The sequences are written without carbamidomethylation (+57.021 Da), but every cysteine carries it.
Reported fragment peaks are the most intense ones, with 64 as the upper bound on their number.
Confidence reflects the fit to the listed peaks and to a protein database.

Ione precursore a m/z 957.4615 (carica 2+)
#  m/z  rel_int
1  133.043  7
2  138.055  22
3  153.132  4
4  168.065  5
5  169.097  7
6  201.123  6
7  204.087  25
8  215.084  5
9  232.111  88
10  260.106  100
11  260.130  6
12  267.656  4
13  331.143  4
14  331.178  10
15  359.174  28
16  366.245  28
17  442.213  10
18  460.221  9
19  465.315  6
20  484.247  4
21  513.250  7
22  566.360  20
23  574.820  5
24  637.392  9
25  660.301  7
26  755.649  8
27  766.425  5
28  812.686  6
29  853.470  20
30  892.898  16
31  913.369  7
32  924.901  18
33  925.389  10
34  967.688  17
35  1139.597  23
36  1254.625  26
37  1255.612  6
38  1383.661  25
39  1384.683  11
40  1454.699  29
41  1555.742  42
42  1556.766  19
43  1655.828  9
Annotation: 133.043: a1 | 153.132: y1 | 201.123: int. VT | 232.111: a2 | 260.106: b2 | 331.178: a3 | 359.174: b3 | 366.245: y3 | 442.213: b4-H2O | 460.221: b4 | 465.315: y4 | 513.250: b5-H2O | 566.360: y5 | 637.392: y6 | 660.301: b6 | 853.470: y8 | 1139.597: y11 | 1254.625: y12 | 1383.661: y13 | 1454.699: y14 | 1555.742: y15
Proposed peptide: CVVTAEDGTQSEATVNVK[Label:13C(6)] (confident)
Mods: a heavy SILAC label on K18 | Error: -3.1 ppm | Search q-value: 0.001 | Order not fixed by the main ion series: C1-V2, G8-Q10, S11-E12, N16-V17

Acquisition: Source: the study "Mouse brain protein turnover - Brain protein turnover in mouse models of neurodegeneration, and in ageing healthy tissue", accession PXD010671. Origin (species): Mus musculus. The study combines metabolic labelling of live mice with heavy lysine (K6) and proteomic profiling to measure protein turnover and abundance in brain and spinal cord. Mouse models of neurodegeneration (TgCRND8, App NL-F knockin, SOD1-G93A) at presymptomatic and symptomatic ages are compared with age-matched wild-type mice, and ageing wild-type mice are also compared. The sample: medium: heavy lysine (13C6-lysine) diet. Protein digestion was performed with trypsin. Precursors were fragmented using HCD; instrument: Q Exactive.